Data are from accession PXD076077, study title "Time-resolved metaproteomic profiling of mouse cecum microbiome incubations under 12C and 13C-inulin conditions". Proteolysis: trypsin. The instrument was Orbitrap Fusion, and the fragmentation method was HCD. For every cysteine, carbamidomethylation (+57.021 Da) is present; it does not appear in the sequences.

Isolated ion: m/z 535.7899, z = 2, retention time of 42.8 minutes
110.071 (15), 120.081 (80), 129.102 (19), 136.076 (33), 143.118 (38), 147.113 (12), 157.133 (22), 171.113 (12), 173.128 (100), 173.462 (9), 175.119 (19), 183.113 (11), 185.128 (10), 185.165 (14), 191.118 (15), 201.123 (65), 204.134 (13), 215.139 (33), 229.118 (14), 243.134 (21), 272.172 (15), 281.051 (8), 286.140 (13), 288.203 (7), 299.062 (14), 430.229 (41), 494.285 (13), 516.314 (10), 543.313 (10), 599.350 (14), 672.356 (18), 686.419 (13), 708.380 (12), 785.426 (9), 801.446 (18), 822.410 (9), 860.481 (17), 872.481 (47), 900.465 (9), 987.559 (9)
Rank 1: GLDIEIPEGK, probability 99%
Mods: none
Elemental formula: C47H79N11O17
Explained intensity: 21%
Backbone bonds with an ion: 7 of 9
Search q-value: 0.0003
Order not shown by the fragments: G1-L2, P7-E8
Labelled peaks: [(129.10, "y1-H2O"), (143.12, "a2"), (147.11, "y1"), (171.11, "b2"), (204.13, "y2"), (286.14, "b3"), (430.23, "y4"), (543.31, "y5"), (672.36, "y6"), (900.47, "y8")]